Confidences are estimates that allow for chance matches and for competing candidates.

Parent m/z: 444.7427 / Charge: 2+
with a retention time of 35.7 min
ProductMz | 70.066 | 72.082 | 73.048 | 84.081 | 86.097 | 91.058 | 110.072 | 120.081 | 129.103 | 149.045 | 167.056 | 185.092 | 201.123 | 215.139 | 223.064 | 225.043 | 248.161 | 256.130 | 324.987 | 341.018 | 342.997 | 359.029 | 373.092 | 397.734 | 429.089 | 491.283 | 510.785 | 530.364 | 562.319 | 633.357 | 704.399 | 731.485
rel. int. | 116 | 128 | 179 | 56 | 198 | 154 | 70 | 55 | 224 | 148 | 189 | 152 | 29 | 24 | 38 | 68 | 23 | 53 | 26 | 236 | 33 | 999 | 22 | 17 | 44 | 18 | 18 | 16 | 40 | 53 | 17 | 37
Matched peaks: y(2) +TK at 248.161, y(5) +TAA at 491.283, y(6) +A at 562.319, y(7) +A at 633.357, y(8) +A at 704.399, b(2) +[+42.0106]-AA at 185.092, b(3) +A at 256.130, y(1)-H2O at 129.103, imm K-NH3 at 84.081
Plausible peptides:
1. [+42.0106]-AAAAATAATK	0.90
PTMs: acetylation on the N-terminus; Calculated mass: 887.4712 Da; Share of listed intensity explained: 18%; Bonds covered: 5 of 9; Source protein: Very-long-chain (3R)-3-hydroxyacyl-CoA dehydratase 2 (Hacd2, Q9D3B1); Location: 2-11; Organism: Mus musculus; Residues the ladder does not order: A1-A2, T6-A8, T9-K10

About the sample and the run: The sample analysed here came from Mus musculus. Conditions of this sample: material: nuclear extract; extract: GFP-trap immunoprecipitate. The digestion used trypsin. How were the spectra acquired? On Q Exactive HF-X, using HCD.